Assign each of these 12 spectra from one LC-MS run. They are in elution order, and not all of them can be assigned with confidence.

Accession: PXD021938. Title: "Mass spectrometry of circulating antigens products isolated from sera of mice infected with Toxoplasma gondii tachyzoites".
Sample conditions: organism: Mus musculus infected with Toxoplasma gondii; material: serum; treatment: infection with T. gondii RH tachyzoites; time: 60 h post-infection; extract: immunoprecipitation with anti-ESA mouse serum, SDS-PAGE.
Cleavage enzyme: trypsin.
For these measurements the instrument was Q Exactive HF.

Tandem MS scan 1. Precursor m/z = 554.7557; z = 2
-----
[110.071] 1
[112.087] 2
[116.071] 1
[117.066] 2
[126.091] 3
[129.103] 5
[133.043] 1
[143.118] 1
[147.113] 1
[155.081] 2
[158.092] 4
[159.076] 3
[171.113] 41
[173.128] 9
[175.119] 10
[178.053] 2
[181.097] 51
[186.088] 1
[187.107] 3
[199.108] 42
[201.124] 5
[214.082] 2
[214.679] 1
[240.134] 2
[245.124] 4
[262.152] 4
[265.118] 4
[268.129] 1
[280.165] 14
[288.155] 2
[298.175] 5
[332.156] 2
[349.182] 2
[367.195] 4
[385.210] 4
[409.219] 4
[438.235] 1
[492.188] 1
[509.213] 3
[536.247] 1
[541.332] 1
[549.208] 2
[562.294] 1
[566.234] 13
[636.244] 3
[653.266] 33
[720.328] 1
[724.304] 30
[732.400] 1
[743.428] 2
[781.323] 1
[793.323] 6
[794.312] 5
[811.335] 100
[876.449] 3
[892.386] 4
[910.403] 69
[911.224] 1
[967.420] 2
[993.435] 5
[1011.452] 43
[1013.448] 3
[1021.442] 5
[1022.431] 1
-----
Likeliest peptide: PTVSASGC(cam)SSR
Confidence: 99%
Mass error: -0.9 ppm
Residues the ladder does not order: none
Peak identities: {"175.119": "y1", "262.152": "y2", "349.182": "y3", "509.213": "y4", "566.234": "y5", "653.266": "y6", "724.304": "y7", "811.335": "y8", "910.403": "y9", "1011.452": "y10", "199.108": "b2", "298.175": "b3", "385.210": "b4", "158.092": "y1-NH3", "245.124": "y2-NH3", "332.156": "y3-NH3", "492.188": "y4-NH3", "549.208": "y5-NH3", "636.244": "y6-NH3", "793.323": "y8-H2O", "794.312": "y8-NH3", "892.386": "y9-H2O", "993.435": "y10-H2O", "181.097": "b2-H2O", "280.165": "b3-H2O", "367.195": "b4-H2O", "438.235": "b5-H2O", "171.113": "a2", "159.076": "internal-SA", "173.128": "internal-TV-CO", "187.107": "internal-VS", "201.124": "internal-TV", "288.155": "internal-TVS", "112.087": "imm R-NH3", "133.043": "imm C(cam)"}

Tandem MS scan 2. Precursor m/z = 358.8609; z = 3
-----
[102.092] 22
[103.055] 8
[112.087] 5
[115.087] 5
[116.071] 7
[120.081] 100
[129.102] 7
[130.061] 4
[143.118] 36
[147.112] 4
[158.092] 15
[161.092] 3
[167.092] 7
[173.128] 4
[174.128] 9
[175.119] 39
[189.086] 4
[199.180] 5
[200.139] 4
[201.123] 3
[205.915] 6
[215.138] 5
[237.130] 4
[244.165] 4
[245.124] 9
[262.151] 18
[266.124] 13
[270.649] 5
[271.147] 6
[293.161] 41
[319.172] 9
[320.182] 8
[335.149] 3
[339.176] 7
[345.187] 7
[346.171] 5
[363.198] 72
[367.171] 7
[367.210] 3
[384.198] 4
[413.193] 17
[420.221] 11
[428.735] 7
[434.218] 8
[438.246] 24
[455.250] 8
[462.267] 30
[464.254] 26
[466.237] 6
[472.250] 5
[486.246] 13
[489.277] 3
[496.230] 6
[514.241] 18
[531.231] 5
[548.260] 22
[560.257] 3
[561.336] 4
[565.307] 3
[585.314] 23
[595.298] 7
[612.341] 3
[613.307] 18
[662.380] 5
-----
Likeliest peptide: FAH(cam)TVVTSR
Confidence: 90%
Mass error: -0.9 ppm
Residues the ladder does not order: none
Peak identities: {"175.119": "y1", "262.151": "y2", "363.198": "y3", "462.267": "y4", "561.336": "y5", "662.380": "y6", "428.735": "y7++", "464.254": "y8++", "413.193": "b3", "514.241": "b4", "613.307": "b5", "158.092": "y1-NH3", "245.124": "y2-NH3", "345.187": "y3-H2O", "346.171": "y3-NH3", "420.221": "y7-NH3++", "455.250": "y8-H2O++", "496.230": "b4-H2O", "595.298": "b5-H2O", "486.246": "a4", "585.314": "a5", "161.092": "internal-TS-CO", "173.128": "internal-TV-CO", "189.086": "internal-TS", "201.123": "internal-TV", "266.124": "internal-AH(cam)", "367.171": "internal-AH(cam)T", "466.237": "internal-AH(cam)TV", "112.087": "imm R-NH3", "120.081": "imm F"}

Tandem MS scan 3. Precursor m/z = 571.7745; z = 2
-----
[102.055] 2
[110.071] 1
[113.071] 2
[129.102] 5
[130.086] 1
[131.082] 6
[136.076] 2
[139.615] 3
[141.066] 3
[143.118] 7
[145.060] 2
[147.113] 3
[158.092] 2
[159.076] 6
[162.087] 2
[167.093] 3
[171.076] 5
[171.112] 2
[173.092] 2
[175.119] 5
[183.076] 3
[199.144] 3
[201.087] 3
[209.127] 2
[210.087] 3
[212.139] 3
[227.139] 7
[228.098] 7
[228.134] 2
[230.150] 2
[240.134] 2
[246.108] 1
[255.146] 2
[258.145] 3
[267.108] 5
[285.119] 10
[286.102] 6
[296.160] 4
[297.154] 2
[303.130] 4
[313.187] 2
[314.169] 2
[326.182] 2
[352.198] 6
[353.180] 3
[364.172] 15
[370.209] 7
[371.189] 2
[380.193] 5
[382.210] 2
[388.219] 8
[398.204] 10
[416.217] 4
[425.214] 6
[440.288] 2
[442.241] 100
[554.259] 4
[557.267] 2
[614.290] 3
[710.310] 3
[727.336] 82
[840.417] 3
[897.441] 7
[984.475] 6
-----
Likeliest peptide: GTSGLP(ox)GDP(ox)GPR
Confidence: 75%
Peak identities: {"175.119": "y1", "442.241": "y4", "557.267": "y5", "614.290": "y6", "727.336": "y7", "364.172": "y7++", "840.417": "y8", "897.441": "y9", "984.475": "y10", "159.076": "b2", "246.108": "b3", "303.130": "b4", "416.217": "b5", "158.092": "y1-NH3", "255.146": "y2-NH3", "425.214": "y4-NH3", "710.310": "y7-NH3", "141.066": "b2-H2O", "228.098": "b3-H2O", "285.119": "b4-H2O", "398.204": "b5-H2O", "131.082": "a2", "388.219": "a5", "143.118": "internal-GL-CO", "145.060": "internal-SG", "171.076": "internal-P(ox)G", "171.112": "internal-GL", "199.144": "internal-LP(ox)-CO", "227.139": "internal-LP(ox)", "240.134": "internal-SGL-H2O", "258.145": "internal-SGL", "286.102": "internal-P(ox)GD", "371.189": "internal-SGLP(ox)"}

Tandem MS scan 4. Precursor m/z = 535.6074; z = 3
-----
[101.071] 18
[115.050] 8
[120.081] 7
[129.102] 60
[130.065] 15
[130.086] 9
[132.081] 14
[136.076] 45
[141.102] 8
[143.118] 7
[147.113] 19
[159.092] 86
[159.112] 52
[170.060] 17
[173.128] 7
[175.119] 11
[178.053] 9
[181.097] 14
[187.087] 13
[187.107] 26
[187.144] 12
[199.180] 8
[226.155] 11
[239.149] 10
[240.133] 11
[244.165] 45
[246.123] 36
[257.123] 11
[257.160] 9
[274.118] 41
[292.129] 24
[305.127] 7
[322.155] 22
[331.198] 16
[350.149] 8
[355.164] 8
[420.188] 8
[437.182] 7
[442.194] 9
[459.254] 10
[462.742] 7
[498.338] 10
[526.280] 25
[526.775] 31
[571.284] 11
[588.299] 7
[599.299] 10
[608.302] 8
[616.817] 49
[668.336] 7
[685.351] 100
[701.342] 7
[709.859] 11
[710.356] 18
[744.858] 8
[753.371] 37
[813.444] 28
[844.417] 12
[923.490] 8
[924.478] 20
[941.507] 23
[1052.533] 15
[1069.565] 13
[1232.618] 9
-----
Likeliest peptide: VSWYQQKPEQSPK
Confidence: 99%
Mass error: +0.6 ppm
Residues the ladder does not order: none
Peak identities: {"147.113": "y1", "244.165": "y2", "331.198": "y3", "459.254": "y4", "588.299": "y5", "685.351": "y6", "813.444": "y7", "941.507": "y8", "1069.565": "y9", "1232.618": "y10", "616.817": "y10++", "709.859": "y11++", "753.371": "y12++", "187.107": "b2", "129.102": "y1-H2O", "130.086": "y1-NH3", "226.155": "y2-H2O", "923.490": "y8-H2O", "924.478": "y8-NH3", "462.742": "y8-NH3++", "1052.533": "y9-NH3", "526.280": "y9-H2O++", "526.775": "y9-NH3++", "608.302": "y10-NH3++", "701.342": "y11-NH3++", "744.858": "y12-NH3++", "159.112": "a2", "246.123": "internal-SW-CO", "257.123": "internal-QQ", "257.160": "internal-QK", "274.118": "internal-SW", "292.129": "internal-YQ", "322.155": "internal-WY-CO", "350.149": "internal-WY", "355.164": "internal-PEQ", "420.188": "internal-YQQ", "437.182": "internal-SWY", "442.194": "internal-PEQS", "101.071": "imm Q", "136.076": "imm Y", "159.092": "imm W", "710.356": "y11++ isotope"}

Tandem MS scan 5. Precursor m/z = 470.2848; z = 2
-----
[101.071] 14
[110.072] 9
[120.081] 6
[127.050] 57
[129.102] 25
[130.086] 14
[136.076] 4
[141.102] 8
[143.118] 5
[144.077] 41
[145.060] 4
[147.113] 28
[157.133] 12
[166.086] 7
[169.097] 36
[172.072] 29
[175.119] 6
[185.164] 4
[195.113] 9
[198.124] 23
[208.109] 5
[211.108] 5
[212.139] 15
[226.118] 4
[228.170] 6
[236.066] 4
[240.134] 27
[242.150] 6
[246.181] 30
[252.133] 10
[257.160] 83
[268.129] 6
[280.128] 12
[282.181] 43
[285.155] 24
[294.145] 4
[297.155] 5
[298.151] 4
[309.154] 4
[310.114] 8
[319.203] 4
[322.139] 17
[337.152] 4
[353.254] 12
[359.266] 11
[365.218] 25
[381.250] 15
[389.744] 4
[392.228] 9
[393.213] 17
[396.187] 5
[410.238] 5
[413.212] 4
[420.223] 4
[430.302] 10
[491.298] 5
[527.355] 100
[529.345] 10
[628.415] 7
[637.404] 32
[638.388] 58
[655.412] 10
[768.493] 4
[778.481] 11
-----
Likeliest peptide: (cam)-NLQPAIVK
Confidence: 80%
Peak identities: {"147.113": "y1", "246.181": "y2", "359.266": "y3", "430.302": "y4", "527.355": "y5", "655.412": "y6", "768.493": "y7", "172.072": "b1", "285.155": "b2", "413.212": "b3", "129.102": "y1-H2O", "130.086": "y1-NH3", "228.170": "y2-H2O", "638.388": "y6-NH3", "268.129": "b2-NH3", "396.187": "b3-NH3", "144.077": "a1", "257.160": "a2", "141.102": "internal-PA-CO", "169.097": "internal-PA", "198.124": "internal-QP-CO", "226.118": "internal-QP", "242.150": "internal-LQ", "282.181": "internal-PAI", "297.155": "internal-QPA", "381.250": "internal-PAIV", "410.238": "internal-LQPA", "101.071": "imm Q"}

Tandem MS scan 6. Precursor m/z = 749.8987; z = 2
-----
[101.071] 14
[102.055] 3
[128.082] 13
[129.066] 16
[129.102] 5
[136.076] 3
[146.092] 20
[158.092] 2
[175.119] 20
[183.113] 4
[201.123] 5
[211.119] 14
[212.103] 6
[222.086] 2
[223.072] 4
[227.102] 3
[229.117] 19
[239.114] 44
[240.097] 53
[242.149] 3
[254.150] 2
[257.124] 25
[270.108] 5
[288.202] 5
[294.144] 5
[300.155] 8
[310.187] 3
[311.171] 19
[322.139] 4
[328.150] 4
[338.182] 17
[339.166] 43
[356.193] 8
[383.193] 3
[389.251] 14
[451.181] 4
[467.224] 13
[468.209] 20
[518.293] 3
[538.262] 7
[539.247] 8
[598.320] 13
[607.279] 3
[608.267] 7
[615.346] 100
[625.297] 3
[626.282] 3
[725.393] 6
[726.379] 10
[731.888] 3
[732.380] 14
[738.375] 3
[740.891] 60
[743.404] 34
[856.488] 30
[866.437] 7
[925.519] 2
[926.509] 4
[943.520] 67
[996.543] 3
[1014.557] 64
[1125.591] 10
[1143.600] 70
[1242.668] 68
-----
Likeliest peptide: QQVEASLQPETLR
Confidence: 99%
Mass error: +2.8 ppm
Residues the ladder does not order: none
Peak identities: {"175.119": "y1", "288.202": "y2", "389.251": "y3", "518.293": "y4", "615.346": "y5", "743.404": "y6", "856.488": "y7", "943.520": "y8", "1014.557": "y9", "1143.600": "y10", "1242.668": "y11", "257.124": "b2", "356.193": "b3", "158.092": "y1-NH3", "598.320": "y5-NH3", "725.393": "y6-H2O", "726.379": "y6-NH3", "996.543": "y9-H2O", "1125.591": "y10-H2O", "239.114": "b2-H2O", "240.097": "b2-NH3", "338.182": "b3-H2O", "339.166": "b3-NH3", "467.224": "b4-H2O", "468.209": "b4-NH3", "538.262": "b5-H2O", "539.247": "b5-NH3", "625.297": "b6-H2O", "626.282": "b6-NH3", "738.375": "b7-H2O", "866.437": "b8-H2O", "101.071": "a1", "740.891": "precursor-H2O++", "183.113": "internal-SL-H2O", "201.123": "internal-SL", "227.102": "internal-PE", "229.117": "internal-VE", "242.149": "internal-LQ", "300.155": "internal-VEA", "328.150": "internal-PET", "102.055": "imm E"}

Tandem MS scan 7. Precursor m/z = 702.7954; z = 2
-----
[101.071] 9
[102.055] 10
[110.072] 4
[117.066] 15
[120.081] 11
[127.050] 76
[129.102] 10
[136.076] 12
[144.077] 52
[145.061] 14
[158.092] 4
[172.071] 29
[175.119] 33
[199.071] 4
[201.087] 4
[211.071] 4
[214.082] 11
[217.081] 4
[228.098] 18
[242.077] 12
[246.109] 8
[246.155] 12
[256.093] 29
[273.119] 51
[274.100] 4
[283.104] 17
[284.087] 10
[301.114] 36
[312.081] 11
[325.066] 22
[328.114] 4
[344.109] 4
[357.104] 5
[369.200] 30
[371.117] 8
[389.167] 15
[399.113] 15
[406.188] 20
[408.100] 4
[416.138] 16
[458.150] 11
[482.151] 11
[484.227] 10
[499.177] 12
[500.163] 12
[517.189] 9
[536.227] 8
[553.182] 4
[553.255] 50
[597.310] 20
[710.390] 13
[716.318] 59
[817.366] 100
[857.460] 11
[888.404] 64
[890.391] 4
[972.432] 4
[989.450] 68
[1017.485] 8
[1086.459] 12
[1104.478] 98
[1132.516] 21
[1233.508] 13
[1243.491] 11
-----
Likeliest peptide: (cam)-NEDTATYFC(cam)AR
Confidence: 85%
Mass error: -0.9 ppm
Residues the ladder does not order: none
Peak identities: {"175.119": "y1", "246.155": "y2", "406.188": "y3", "553.255": "y4", "716.318": "y5", "817.366": "y6", "888.404": "y7", "989.450": "y8", "1104.478": "y9", "172.071": "b1", "301.114": "b2", "416.138": "b3", "517.189": "b4", "158.092": "y1-NH3", "536.227": "y4-NH3", "972.432": "y8-NH3", "1086.459": "y9-H2O", "283.104": "b2-H2O", "284.087": "b2-NH3", "399.113": "b3-NH3", "499.177": "b4-H2O", "500.163": "b4-NH3", "144.077": "a1", "273.119": "a2", "199.071": "internal-DT-H2O", "217.081": "internal-DT", "389.167": "internal-DTAT", "102.055": "imm E", "120.081": "imm F", "136.076": "imm Y"}

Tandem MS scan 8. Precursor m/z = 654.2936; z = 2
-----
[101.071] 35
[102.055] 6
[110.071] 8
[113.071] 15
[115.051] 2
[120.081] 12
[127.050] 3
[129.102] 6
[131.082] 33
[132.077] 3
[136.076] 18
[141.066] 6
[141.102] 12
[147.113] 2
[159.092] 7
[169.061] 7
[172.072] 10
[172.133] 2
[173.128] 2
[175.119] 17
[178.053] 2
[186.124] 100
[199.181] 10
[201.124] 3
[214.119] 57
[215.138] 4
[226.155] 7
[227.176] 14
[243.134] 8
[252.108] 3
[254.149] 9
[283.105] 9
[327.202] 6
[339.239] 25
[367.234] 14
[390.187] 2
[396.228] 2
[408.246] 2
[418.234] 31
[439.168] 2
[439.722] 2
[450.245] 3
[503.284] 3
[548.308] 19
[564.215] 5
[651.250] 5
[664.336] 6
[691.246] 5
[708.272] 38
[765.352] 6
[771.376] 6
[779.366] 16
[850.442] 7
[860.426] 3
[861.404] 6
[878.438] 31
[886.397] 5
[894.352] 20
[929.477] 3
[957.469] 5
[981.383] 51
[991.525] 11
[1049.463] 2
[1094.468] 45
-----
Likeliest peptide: (cam)-GVISWGSGC(cam)GDR
Confidence: 80%
Peak identities: {"175.119": "y1", "564.215": "y5", "651.250": "y6", "708.272": "y7", "894.352": "y8", "981.383": "y9", "1094.468": "y10", "115.051": "b1", "214.119": "b2", "327.202": "b3", "691.246": "y7-NH3", "439.168": "y8-NH3++", "396.228": "b4-H2O", "186.124": "a2", "173.128": "internal-IS-CO", "201.124": "internal-IS", "159.092": "imm W"}

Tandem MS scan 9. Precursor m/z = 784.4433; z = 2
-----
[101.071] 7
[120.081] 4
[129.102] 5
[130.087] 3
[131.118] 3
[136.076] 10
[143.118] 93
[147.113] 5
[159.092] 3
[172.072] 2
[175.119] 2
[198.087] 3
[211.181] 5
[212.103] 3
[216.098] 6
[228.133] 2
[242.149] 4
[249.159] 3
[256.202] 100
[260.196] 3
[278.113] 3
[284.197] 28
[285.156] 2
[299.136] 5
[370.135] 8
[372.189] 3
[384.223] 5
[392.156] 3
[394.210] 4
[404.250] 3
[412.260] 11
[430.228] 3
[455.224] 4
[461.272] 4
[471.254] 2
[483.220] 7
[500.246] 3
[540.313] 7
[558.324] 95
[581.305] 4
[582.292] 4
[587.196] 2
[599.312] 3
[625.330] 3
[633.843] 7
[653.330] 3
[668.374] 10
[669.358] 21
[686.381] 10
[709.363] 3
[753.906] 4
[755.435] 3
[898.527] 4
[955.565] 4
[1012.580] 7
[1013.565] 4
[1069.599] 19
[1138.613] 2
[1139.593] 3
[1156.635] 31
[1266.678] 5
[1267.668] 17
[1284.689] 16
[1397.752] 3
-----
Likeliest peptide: (cam)-LLQSGGGLVQPGGSLK
Confidence: 60%
Peak identities: {"147.113": "y1", "260.196": "y2", "404.250": "y4", "461.272": "y5", "558.324": "y6", "686.381": "y7", "898.527": "y9", "955.565": "y10", "1012.580": "y11", "1069.599": "y12", "1156.635": "y13", "1284.689": "y14", "284.197": "b2", "412.260": "b3", "129.102": "y1-H2O", "130.087": "y1-NH3", "540.313": "y6-H2O", "668.374": "y7-H2O", "669.358": "y7-NH3", "384.223": "y8-H2O++", "1138.613": "y13-H2O", "1139.593": "y13-NH3", "1266.678": "y14-H2O", "1267.668": "y14-NH3", "633.843": "y14-H2O++", "653.330": "b7-NH3", "143.118": "a1", "256.202": "a2", "172.072": "internal-GGG", "198.087": "internal-QS-H2O", "212.103": "internal-PGG", "216.098": "internal-QS", "228.133": "internal-VQ", "242.149": "internal-LQ", "285.156": "internal-GGGL", "299.136": "internal-PGGS", "101.071": "imm Q"}

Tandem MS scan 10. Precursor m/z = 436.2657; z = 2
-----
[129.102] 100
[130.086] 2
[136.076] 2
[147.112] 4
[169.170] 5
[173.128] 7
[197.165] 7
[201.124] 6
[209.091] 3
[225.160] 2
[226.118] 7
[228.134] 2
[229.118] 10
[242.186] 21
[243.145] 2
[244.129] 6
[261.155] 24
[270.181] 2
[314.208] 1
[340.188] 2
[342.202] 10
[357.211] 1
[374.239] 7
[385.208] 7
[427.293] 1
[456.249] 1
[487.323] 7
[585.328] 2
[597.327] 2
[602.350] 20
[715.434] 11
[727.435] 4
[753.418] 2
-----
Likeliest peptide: (cam)-VLDLINK
Confidence: 90%
Mass error: -0.7 ppm
Residues the ladder does not order: none
Peak identities: {"147.112": "y1", "261.155": "y2", "374.239": "y3", "487.323": "y4", "602.350": "y5", "715.434": "y6", "270.181": "b2", "385.208": "b3", "130.086": "y1-NH3", "243.145": "y2-H2O", "244.129": "y2-NH3", "585.328": "y5-NH3", "129.102": "a1", "242.186": "a2", "357.211": "a3", "201.124": "internal-LD-CO", "228.134": "internal-IN", "229.118": "internal-LD", "342.202": "internal-LDL"}

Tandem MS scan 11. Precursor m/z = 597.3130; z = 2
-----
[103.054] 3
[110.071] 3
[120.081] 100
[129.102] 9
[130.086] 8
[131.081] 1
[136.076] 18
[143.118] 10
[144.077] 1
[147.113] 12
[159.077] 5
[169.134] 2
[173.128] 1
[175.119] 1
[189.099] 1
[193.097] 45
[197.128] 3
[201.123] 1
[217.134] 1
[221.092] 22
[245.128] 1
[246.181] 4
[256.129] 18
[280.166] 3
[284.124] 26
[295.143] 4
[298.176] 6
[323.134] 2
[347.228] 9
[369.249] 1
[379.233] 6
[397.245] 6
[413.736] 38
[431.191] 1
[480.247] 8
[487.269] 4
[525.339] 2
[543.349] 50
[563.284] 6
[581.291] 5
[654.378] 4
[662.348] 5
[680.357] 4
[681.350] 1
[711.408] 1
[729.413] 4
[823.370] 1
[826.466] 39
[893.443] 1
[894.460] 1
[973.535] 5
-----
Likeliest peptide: GYFPE(cam)PVTVK
Confidence: 90%
Mass error: -1.2 ppm
Residues the ladder does not order: G1-Y2, P6-V7
Peak identities: {"147.113": "y1", "246.181": "y2", "347.228": "y3", "543.349": "y5", "729.413": "y6", "826.466": "y7", "413.736": "y7++", "973.535": "y8", "487.269": "y8++", "221.092": "b2", "129.102": "y1-H2O", "130.086": "y1-NH3", "525.339": "y5-H2O", "711.408": "y6-H2O", "193.097": "a2", "169.134": "internal-PV-CO", "173.128": "internal-VT-CO", "197.128": "internal-PV", "201.123": "internal-VT", "217.134": "internal-FP-CO", "245.128": "internal-FP", "256.129": "internal-PE(cam)-CO", "280.166": "internal-PVT-H2O", "284.124": "internal-PE(cam)", "298.176": "internal-PVT", "397.245": "internal-PVTV", "431.191": "internal-FPE(cam)", "480.247": "internal-PE(cam)PV", "581.291": "internal-PE(cam)PVT", "680.357": "internal-PE(cam)PVTV", "120.081": "imm F", "136.076": "imm Y"}

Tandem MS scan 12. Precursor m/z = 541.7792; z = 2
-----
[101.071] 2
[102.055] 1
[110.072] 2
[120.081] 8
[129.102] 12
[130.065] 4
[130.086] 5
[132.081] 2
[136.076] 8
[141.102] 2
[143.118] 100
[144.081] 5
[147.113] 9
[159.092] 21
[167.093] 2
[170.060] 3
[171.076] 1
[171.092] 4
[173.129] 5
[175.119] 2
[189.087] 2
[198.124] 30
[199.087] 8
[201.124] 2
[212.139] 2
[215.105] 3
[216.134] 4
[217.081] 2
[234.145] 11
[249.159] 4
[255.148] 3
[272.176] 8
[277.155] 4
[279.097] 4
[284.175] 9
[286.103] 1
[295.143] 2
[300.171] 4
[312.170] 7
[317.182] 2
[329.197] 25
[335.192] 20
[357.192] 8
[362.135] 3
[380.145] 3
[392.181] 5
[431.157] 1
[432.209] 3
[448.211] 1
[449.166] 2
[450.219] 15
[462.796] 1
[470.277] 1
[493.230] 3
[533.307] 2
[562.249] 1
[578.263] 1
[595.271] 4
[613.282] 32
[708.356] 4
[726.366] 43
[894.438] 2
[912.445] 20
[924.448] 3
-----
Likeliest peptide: (cam)-IWIYDTSK
Confidence: 45%
Runners-up: (cam)-LWIYDTSK (confidence 45%)
I/L variants: identical fragment masses.
Peak identities under the best match: {"147.113": "y1", "234.145": "y2", "335.192": "y3", "450.219": "y4", "613.282": "y5", "726.366": "y6", "912.445": "y7", "357.192": "b2", "470.277": "b3", "129.102": "y1-H2O", "130.086": "y1-NH3", "216.134": "y2-H2O", "317.182": "y3-H2O", "432.209": "y4-H2O", "595.271": "y5-H2O", "708.356": "y6-H2O", "894.438": "y7-H2O", "448.211": "y7-NH3++", "143.118": "a1", "329.197": "a2", "171.076": "internal-TS-H2O", "189.087": "internal-TS", "217.081": "internal-DT", "249.159": "internal-IY-CO", "272.176": "internal-WI-CO", "277.155": "internal-IY", "279.097": "internal-YD", "300.171": "internal-WI", "362.135": "internal-YDT-H2O", "380.145": "internal-YDT", "392.181": "internal-IYD", "493.230": "internal-IYDT", "578.263": "internal-WIYD", "136.076": "imm Y", "159.092": "imm W"}